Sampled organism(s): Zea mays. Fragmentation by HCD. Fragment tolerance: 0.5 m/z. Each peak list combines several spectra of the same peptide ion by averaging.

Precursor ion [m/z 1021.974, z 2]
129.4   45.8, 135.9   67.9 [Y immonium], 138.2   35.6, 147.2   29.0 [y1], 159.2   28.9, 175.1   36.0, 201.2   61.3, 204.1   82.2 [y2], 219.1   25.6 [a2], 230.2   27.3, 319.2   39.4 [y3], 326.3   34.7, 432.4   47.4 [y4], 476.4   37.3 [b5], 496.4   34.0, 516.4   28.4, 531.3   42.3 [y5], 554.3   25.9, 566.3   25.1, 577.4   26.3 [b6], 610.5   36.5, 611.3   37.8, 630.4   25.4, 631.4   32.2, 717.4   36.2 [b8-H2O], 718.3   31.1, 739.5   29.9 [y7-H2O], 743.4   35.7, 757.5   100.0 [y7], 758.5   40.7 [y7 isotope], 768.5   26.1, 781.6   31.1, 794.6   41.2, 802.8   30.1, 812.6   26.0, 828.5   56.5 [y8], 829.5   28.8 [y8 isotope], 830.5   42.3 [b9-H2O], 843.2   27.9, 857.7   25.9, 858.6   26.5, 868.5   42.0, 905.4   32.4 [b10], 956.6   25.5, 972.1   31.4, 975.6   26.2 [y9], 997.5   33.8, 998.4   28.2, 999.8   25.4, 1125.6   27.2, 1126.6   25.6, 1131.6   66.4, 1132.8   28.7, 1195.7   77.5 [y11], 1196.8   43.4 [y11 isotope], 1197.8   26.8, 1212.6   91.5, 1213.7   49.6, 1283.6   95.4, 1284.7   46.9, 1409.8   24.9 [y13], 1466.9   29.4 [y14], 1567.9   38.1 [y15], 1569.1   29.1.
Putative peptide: DMTGATGTLGYM[Oxidation]APEVLDGK, 0.99
Intensity explained: 40%
Order not fixed by the main ion series: D1-A5, T8-L9, P14-E15